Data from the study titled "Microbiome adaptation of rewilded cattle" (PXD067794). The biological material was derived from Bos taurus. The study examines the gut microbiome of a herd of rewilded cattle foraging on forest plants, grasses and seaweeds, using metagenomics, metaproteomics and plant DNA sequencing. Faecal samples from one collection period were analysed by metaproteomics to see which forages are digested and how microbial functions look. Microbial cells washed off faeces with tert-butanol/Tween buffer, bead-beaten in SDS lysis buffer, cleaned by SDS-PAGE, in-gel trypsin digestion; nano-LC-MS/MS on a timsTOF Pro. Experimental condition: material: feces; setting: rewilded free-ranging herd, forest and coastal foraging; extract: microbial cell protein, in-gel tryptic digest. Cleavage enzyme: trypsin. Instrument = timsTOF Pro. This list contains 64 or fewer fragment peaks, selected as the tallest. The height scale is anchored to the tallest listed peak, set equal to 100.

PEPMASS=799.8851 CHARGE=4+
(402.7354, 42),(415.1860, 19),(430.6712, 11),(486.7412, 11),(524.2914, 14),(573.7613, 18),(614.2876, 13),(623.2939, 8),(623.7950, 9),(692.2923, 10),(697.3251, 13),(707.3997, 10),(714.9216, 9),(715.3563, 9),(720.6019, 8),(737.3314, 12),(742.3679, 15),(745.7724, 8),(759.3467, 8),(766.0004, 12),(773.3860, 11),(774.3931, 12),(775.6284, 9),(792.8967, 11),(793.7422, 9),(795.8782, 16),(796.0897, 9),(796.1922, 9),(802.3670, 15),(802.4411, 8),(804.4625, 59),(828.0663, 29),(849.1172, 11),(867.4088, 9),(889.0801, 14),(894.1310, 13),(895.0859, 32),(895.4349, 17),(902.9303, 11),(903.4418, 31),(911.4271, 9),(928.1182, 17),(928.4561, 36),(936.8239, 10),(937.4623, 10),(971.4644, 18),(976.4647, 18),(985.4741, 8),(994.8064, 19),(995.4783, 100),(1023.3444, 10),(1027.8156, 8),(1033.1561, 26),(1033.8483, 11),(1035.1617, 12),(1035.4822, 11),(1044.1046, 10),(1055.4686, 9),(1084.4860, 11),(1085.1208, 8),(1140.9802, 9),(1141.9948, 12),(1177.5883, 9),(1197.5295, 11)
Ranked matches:
1. VDAEVW[Oxidation]KQGDTFSC[Carbamidomethyl]M[Oxidation]VGHEALPLAFTQK | 30%
2. VDAEVW[Oxidation]KQGDTFSC[Carbamidomethyl]MVGH[Oxidation]EALPLAFTQK | 5%
Peaks accounted for, taking the likeliest candidate:
804.46	y7
402.74	y7^2
928.46	y24^3 isotope
895.09	y23^3
1033.16	y27^3
994.81	y26^3
415.19	b4
976.46	y17^2
928.12	y24^3
614.29	b11-18^2
902.93	y16^2
486.74	b8^2
707.40	y6
623.80	b11^2 isotope
623.29	b11^2